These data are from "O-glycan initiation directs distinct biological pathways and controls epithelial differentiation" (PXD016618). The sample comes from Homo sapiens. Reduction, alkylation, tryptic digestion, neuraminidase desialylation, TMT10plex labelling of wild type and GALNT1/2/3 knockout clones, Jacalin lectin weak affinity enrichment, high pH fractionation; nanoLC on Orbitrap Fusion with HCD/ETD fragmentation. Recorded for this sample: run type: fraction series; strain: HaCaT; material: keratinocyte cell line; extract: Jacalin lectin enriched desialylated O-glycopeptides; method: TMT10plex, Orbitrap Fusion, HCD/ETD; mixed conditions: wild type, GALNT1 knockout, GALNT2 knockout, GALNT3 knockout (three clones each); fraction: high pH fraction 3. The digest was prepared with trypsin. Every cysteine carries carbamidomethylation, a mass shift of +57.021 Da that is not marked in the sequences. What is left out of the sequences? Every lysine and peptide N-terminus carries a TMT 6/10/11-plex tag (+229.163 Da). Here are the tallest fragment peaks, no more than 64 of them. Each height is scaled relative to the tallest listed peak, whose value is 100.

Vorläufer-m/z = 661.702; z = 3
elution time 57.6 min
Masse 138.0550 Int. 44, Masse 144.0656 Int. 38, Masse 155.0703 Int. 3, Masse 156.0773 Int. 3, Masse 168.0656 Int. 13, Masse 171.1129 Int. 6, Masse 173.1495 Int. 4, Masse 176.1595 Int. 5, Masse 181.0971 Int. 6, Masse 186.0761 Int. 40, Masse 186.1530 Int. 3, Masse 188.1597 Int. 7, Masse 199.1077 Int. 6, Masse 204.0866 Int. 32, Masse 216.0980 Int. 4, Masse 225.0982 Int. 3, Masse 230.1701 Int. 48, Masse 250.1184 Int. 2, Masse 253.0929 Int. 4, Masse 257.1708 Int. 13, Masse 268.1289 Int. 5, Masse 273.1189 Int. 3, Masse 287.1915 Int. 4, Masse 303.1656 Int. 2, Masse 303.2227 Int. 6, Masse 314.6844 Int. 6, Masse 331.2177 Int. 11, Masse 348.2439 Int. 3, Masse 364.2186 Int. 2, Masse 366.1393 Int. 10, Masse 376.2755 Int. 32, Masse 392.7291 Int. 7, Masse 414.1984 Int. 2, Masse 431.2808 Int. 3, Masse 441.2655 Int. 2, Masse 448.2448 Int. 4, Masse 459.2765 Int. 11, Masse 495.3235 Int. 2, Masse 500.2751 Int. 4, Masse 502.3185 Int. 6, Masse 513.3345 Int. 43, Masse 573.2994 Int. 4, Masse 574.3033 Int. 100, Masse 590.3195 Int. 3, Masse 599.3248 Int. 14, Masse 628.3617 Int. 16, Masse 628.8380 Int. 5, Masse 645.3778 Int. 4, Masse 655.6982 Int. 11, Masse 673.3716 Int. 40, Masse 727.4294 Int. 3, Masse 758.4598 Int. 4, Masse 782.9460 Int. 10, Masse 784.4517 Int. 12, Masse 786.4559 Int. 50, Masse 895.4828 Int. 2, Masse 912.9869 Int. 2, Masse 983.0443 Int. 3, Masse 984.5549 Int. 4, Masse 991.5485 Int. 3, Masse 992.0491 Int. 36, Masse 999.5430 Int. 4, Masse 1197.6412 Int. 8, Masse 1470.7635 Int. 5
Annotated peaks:
mz,ion
376.2755,y1
513.3345,y2
257.1708,y2++
628.3617,y3
314.6844,y3++
727.4294,y4
364.2186,y4++
784.4517,y5
392.7291,y5++
999.5430,y7
500.2751,y7++
1197.6412,y9
599.3248,y9++
331.2177,b1
459.2765,b2
574.3033,b3
673.3716,b4
786.4559,b5
984.5549,b7
1470.7635,b12
495.3235,y2-H2O
895.4828,y6-NH3
448.2448,y6-NH3++
590.3195,y9-H2O++
441.2655,b2-H2O
303.2227,a1
431.2808,a2
645.3778,a4
758.4598,a5
655.6982,prec-H2O+++
992.0491,prec++
171.1129,int. PT-CO
181.0971,int. PT-H2O
199.1077,int. PT
216.0980,int. SQ
225.0982,int. DH-CO
253.0929,int. DH
273.1189,int. SQG
414.1984,int. PTSQ
230.1701,whole tag
Best candidate: TQDVLPTSQGVDHK [very strong]
Calculated mass: 1982.0838 Da
Intensity explained: 68%